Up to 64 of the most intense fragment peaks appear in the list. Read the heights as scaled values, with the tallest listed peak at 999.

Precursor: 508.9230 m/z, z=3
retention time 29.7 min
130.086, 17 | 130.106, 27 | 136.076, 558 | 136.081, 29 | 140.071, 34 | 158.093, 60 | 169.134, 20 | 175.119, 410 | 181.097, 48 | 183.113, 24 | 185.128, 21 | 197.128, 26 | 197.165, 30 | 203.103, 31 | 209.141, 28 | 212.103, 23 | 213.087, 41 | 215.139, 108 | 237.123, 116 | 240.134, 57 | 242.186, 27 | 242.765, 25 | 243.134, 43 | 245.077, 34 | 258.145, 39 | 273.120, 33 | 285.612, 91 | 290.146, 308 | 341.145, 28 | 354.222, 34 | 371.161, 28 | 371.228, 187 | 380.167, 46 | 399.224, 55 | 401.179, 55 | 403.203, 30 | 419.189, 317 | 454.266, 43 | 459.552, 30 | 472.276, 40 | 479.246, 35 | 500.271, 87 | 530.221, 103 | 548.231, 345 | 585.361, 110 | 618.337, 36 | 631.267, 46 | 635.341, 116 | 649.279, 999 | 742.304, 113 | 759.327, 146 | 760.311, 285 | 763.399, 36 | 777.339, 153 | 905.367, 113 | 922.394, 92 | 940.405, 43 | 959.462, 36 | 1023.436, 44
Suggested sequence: IKELTYQTEEDR
Certainty: 95%
Other contenders: none found
Elemental formula: C65H105N17O25; Monoisotopic mass: 1523.7468 Da; Precursor error: +0.3 ppm; From protein: Myosin-7 (Myh7, Q91Z83); Location: 1847-1858; Species: Mus musculus
Peaks accounted for:
| m/z | ion |
|---|---|
| 175.119 | y1 +R |
| 290.146 | y2 +D |
| 419.189 | y3 +E |
| 548.231 | y4 +E |
| 649.279 | y5 +T |
| 777.339 | y6 +Q |
| 940.405 | y7 +Y |
| 242.186 | b2 +IK |
| 371.228 | b3 +E |
| 585.361 | b5 +LT |
| 158.093 | y1-NH3 |
| 273.120 | y2-NH3 |
| 401.179 | y3-H2O |
| 530.221 | y4-H2O |
| 631.267 | y5-H2O |
| 759.327 | y6-H2O |
| 760.311 | y6-NH3 |
| 380.167 | y6-H2O²⁺ |
| 922.394 | y7-H2O |
| 1023.436 | y8-H2O |
| 197.128 | internal LT-H2O |
| 215.139 | internal LT |
| 240.134 | internal KE-H2O |
| 243.134 | internal EL |
| 245.077 | internal ED |
| 258.145 | internal KE |
| 472.276 | internal KELT |
| 136.076 | imm(Y) |

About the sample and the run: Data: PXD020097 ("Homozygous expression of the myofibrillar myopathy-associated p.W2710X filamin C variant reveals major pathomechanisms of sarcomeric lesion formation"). The biological material was derived from Mus musculus. Conditions of this sample: material: soleus muscle fiber sarcoplasm, laser-microdissected; extract: tryptic digest. Digestion enzyme: trypsin. Run on Q Exactive.